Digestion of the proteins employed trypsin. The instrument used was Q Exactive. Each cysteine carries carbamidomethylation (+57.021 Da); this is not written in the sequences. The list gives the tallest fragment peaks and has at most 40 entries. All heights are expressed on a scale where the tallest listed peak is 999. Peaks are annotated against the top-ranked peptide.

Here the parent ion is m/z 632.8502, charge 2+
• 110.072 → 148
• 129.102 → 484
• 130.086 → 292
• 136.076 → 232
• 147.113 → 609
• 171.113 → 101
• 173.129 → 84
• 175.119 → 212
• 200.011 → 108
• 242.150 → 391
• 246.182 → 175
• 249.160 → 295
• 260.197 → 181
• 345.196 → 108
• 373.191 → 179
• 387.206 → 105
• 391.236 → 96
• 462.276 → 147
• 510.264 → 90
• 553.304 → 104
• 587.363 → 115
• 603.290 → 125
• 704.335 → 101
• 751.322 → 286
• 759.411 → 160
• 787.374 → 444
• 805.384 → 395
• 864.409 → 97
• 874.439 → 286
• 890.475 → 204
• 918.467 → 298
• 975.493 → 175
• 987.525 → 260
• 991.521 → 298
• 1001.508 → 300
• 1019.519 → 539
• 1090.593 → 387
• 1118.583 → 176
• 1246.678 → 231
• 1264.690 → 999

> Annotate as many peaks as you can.
y1-H2O (129.102) | y1-NH3 (130.086) | immonium Y (136.076) | y1 (147.113) | y2 (246.182) | b9++ (510.264) | b5 (603.290) | b6 (704.335) | b7-H2O (787.374) | b7 (805.384) | a8 (890.475) | b8 (918.467) | a9 (991.521) | b9-H2O (1001.508) | b9 (1019.519) | a10 (1090.593) | b10 (1118.583) | precursor (1264.690)

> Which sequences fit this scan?
RGPYETTLTVK
Confidence: very high
Runners-up: none found